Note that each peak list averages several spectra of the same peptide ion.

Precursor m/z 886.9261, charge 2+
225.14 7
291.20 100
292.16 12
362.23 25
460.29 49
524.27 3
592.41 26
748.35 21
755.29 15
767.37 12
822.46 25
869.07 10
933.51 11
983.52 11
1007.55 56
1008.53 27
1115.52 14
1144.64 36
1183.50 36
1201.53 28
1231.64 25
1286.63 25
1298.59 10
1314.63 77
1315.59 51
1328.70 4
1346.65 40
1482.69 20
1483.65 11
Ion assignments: y3 = 291.20 | y4 = 362.23 | b5-H2O = 524.27 | b11-H2O²⁺ = 592.41 | b7-H2O = 748.35 | y8 = 822.46 | y9-NH3 or b9-H2O = 933.51 | y10 = 1007.55 | y10 isotope = 1008.53 | y11 = 1144.64 | b11-H2O = 1183.50 | b11 = 1201.53 | y12 = 1231.64 | a12 = 1286.63 | b12 = 1314.63 | b12 isotope = 1315.59 | y13-H2O = 1328.70 | y13 = 1346.65 | b14 = 1482.69 | b14 isotope = 1483.65
Proposed sequence: SPELDSHGQYSLPASGK
ID confidence: very strong, 99%
Modifications: none
Calculated mass: 1771.8377 Da
Intensity explained: 82%
Protein match: Inhibitor of g-type lysozyme (pliG, P76002)
Location: 90-106
Protein's organism: Escherichia coli
Stretches of unproven order: S1-L4, G8-Q9, Y10-S11, S15-K17

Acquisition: The sample was taken from Escherichia coli. These are HCD spectra. Expect fragment mass errors of up to 0.5 m/z.